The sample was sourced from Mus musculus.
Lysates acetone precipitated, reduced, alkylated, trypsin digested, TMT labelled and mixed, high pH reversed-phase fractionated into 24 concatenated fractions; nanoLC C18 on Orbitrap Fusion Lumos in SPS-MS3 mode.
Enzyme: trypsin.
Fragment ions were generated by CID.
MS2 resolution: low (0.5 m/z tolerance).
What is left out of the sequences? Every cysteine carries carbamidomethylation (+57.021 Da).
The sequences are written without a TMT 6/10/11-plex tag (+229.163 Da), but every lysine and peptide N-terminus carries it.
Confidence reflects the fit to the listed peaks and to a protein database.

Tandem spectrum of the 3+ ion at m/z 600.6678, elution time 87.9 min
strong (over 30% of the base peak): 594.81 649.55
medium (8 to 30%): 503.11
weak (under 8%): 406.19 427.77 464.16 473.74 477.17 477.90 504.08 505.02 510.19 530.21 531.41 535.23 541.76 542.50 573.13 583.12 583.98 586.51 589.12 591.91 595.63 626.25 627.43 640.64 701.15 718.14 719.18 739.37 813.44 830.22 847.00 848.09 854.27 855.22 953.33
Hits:
* LLGILDVENTPCAR (secure, 99%)
PTMs: only the fixed ones
Monoisotopic mass: 1798.9814 Da
Precursor error: +0.1 ppm
Intensity explained: 74%
Cleavages seen: 6 of 13
Source protein: Cytochrome c oxidase assembly protein COX20, mitochondrial (Cox20, Q9D7J4)
Position in protein: 17-30
Residues whose order the peaks leave open: L1-I4, L5-D6, N9-T10, P11-A13
Annotated peaks: precursor-H2O³⁺ 594.81; b10²⁺ 649.55; y4 503.11; b7²⁺ 477.17; b8²⁺ 541.76; y6 718.14; b6 854.27; y4 isotope 504.08; b13²⁺ 813.44; b4 626.25; b6 isotope 855.22; y6 isotope 719.18